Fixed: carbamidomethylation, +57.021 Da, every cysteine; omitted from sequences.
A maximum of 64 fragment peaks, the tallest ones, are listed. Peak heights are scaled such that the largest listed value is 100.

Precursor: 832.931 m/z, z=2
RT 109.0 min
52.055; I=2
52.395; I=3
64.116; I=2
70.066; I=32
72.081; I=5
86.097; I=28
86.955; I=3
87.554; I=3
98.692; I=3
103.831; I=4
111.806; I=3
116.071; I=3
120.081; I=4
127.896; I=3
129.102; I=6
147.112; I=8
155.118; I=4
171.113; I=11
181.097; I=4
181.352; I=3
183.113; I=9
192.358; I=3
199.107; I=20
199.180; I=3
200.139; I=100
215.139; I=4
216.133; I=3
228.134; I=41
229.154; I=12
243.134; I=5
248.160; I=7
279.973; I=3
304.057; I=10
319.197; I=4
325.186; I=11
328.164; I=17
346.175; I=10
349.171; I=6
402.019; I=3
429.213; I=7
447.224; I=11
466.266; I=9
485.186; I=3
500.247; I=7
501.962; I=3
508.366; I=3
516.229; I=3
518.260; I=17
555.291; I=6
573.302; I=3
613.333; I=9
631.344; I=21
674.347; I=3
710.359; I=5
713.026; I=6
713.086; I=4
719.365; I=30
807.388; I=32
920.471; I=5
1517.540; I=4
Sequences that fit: {"NLPTFTALPEDFATK": "99%"}
PTMs: none | Elemental formula: C77H117N17O24 | Share of listed intensity explained: 75% | Cleavages seen: 10 of 14 | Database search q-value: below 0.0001 | Protein match: Alpha-aminoadipate reductase (CNAG_03588, J9VYK4) | Location: 989-1003 | Precursor neutral mass: 1663.847 Da
Interpreted peaks: y1 (147.11); y2 (248.16); y3 (319.20); y4 (466.27); y7 (807.39); y8 (920.47); y13++ (719.37); b2 (228.13); b3 (325.19); b5 (573.30); b6 (674.35); y1-H2O (129.10); y13-H2O++ (710.36); b5-H2O (555.29); a2 (200.14); int PT-CO (171.11); int PT-H2O (181.10); int PT (199.11); int PTF-H2O (328.16); int PTF (346.18); int PTFT (447.22); int PTFTA (518.26); int PTFTAL (631.34); imm P (70.07); imm L/I (86.10); imm F (120.08)

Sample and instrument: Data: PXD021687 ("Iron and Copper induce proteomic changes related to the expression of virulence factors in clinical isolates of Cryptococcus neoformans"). The sample analysed here came from Cryptococcus neoformans VNI. The study asks how combined iron and copper exposure changes the cytoplasmic proteome of two clinical isolates of Cryptococcus neoformans var. grubii VNI with high and low pathogenicity. Each isolate was grown in minimal medium with or without 50 µM iron plus 500 µM copper, in four biological replicates, and the conditions were compared by label-free quantitative proteomics. Sample conditions: strain: clinical isolate 2807 (VNI); material: cytoplasmic protein extract of yeast cells; medium: minimal medium. Digest: trypsin. The instrument used was Q Exactive HF.